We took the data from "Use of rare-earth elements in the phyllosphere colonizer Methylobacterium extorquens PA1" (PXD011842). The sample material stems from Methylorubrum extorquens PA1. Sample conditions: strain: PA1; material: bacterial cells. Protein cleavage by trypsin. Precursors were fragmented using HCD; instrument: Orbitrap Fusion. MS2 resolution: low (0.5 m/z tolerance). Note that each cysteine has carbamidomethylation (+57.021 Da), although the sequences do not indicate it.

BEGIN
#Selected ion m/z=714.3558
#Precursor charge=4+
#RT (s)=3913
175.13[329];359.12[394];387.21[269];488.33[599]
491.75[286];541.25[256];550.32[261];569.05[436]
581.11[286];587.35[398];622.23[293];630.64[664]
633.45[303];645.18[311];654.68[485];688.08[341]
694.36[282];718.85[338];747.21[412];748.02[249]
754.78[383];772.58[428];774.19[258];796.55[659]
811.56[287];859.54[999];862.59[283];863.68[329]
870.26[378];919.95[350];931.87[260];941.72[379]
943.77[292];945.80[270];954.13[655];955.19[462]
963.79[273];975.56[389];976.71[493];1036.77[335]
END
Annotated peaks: {"y1": 175.13, "y7^2": 387.21, "y4": 488.33, "b11^2": 581.11, "y5": 587.35, "b13^2": 718.85, "b14^2": 754.78, "y7": 772.58, "b15-H2O^2 or y16^2": 774.19, "y8": 859.54, "b19-H2O^2": 954.13, "b9": 975.56}
Proposed peptides:
* RSGLDEGFIKGFEAGTGDSASGQVEALR (highly likely, 90%)
Theoretical neutral mass: 2853.3893 Da
Bonds covered: 9 of 27
Neutral mass: 2853.394 Da